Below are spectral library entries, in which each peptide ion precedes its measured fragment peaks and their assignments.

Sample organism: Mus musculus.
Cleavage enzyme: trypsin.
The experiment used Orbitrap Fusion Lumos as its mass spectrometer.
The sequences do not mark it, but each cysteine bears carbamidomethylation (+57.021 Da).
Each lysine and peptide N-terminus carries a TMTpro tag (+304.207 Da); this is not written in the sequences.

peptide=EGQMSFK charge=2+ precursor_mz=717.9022
101.071 9 imm. Q
102.056 8 imm. E
110.072 24
110.770 8
136.077 8
173.150 15
175.120 24
230.171 85
236.119 8
296.204 8
305.217 40 tag ion
323.226 13
388.291 18
406.264 28 a1
420.247 9
434.258 56 b1
451.322 51 y1
491.280 20 b2
508.330 9
591.349 25 a3
598.394 29 y2
614.130 9
619.337 77 b3
654.786 9
685.427 41 y3
722.389 15 a4
750.378 47 b4
816.455 35 y4
819.410 10 b5-H2O
837.411 37 b5
847.395 8
859.916 11
956.474 17
958.428 10
966.477 12 b6-H2O
984.491 18 b6
991.563 9
1001.540 36 y6
1002.495 10
1050.502 9
1130.582 11
1205.630 18
1260.657 11
1261.675 19
1273.669 23
1278.669 80
1279.677 100
Est. probability: 99%